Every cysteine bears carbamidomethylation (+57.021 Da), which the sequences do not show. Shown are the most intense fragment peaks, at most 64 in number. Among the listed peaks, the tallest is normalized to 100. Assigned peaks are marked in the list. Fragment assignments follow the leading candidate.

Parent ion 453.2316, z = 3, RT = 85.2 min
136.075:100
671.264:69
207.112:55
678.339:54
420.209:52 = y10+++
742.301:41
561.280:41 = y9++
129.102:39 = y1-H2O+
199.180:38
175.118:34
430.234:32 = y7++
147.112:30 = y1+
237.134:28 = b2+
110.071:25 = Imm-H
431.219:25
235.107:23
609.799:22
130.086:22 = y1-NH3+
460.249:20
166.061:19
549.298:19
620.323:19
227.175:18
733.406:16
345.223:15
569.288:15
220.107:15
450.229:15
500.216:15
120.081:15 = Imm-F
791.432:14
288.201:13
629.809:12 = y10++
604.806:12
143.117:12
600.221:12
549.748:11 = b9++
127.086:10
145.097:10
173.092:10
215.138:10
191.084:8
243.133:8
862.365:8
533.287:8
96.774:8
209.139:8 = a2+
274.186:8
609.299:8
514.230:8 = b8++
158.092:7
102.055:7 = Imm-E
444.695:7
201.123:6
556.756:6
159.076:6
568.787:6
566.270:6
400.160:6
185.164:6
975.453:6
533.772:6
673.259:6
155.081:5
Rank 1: VHFDDREQALK - secure
Mods: none
Matched intensity: 27%
Backbone bonds with an ion: 6 of 10
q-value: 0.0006
Precursor neutral mass: 1356.673 Da
Residues the ladder does not order: F3-D4, D5-Q8

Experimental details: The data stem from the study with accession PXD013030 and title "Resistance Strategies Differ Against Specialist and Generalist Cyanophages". Conditions of this sample: organism: Synechococcus; treatment: cyanophage infection. Protease used: trypsin. Instrument used: Q Exactive. Fragmentation used: HCD.